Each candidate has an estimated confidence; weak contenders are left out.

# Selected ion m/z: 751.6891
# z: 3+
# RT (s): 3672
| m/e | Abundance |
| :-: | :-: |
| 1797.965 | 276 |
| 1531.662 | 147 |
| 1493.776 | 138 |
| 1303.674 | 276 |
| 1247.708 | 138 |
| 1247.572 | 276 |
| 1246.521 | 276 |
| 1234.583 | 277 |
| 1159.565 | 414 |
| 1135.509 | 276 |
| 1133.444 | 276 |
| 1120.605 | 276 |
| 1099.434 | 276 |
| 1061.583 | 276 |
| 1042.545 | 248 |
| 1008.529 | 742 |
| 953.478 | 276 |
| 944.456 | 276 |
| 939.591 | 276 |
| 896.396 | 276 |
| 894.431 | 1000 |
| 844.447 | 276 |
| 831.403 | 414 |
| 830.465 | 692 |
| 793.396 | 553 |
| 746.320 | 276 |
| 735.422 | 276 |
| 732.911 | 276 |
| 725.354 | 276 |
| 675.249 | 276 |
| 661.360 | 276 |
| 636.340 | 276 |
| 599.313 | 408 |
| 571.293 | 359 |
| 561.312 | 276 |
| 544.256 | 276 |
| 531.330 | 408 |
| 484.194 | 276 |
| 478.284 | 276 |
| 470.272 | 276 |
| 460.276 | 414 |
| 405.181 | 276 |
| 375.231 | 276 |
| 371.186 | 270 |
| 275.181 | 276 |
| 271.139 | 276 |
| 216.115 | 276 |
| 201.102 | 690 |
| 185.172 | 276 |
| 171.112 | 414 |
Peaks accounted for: 375.231 is y3 | 531.330 is y5 | 894.431 is y8 | 1120.605 is y10 | 171.112 is b2 | 371.186 is b4 | 599.313 is b6 | 1133.444 is b10 | 1246.521 is b11
Putative IDs:
  AVAEVEEMC(+57.02)NILSM(+15.99)EGVTVR: 90%
Formula: C92H157N25O34S3 | Precursor mass error: -1.4 ppm | Share of listed intensity explained: 22% | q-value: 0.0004 | Measured neutral mass: 2252.045 Da

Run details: Protein digestion was performed with trypsin.